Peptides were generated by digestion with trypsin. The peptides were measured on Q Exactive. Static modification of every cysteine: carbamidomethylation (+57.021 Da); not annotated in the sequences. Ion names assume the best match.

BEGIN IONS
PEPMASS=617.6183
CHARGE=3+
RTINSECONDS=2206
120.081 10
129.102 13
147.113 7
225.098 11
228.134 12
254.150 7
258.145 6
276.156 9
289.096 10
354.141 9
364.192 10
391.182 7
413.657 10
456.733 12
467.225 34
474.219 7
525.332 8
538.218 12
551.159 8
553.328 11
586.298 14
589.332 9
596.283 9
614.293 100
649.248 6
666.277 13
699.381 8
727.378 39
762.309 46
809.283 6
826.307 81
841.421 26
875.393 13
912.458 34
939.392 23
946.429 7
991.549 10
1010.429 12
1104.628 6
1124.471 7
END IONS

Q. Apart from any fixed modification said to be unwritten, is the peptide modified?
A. Yes, it bears oxidation on M12.

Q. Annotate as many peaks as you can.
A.
b5 614.293
y6 826.307
y6-CH4SO 762.309
b6 727.378
b8 912.458
b4 467.225
b7 841.421
y7 939.392
a5 586.298
y5 666.277
y7-CH4SO 875.393
y1-H2O 129.102
int IN 228.134
y4 538.218
y8 1010.429
b8(2+) 456.733
b2 225.098
y6(2+) 413.657
b6(2+) 364.192
F immonium 120.081
int CQ 289.096
b5-H2O 596.283
y2 276.156
b3 354.141
a6 699.381
int CQM[Oxidation]D 551.159
y9 1124.471
y1 147.113
y8-CH4SO 946.429
y4-CH4SO 474.219
y3 391.182
y2-H2O 258.145
y6-NH3 809.283
y5-NH3 649.248

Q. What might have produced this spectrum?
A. HSELFINAICQM[Oxidation]DEK, probability 99%

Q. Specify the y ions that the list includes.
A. y1, y2, y3, y4, y5, y6, y7, y8 and y9.

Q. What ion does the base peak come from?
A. m/z 614.293 is b5: the first 5 residues (HSELF), charge 1+.

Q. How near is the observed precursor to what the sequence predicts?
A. By calculation the m/z is 617.6186, which means an error of -0.4 ppm.